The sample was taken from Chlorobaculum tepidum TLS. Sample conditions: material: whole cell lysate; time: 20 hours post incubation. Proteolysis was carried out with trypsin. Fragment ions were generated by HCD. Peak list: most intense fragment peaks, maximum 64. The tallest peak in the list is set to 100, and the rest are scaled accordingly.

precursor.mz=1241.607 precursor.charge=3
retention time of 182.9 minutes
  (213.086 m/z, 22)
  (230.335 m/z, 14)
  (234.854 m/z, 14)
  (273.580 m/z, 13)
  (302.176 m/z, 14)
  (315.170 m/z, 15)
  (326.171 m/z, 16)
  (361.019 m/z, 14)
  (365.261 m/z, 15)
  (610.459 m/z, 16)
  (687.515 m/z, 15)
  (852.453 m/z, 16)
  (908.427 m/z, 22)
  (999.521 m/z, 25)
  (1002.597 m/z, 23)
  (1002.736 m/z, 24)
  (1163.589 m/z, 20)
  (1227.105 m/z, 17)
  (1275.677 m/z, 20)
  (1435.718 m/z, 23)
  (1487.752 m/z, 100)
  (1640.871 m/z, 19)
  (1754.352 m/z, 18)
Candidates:
1) AYPYIHYLETLAAQSGAEQEPDLYFTLAQTYR: 60%
2) anything else: 40%
Precursor neutral mass: 3721.799 Da
Explained peaks:
y7: 852.453
y8: 999.521
y10: 1275.677
y12: 1487.752
b7: 908.427
b12: 1435.718
internal-PD: 213.086
internal-PDL: 326.171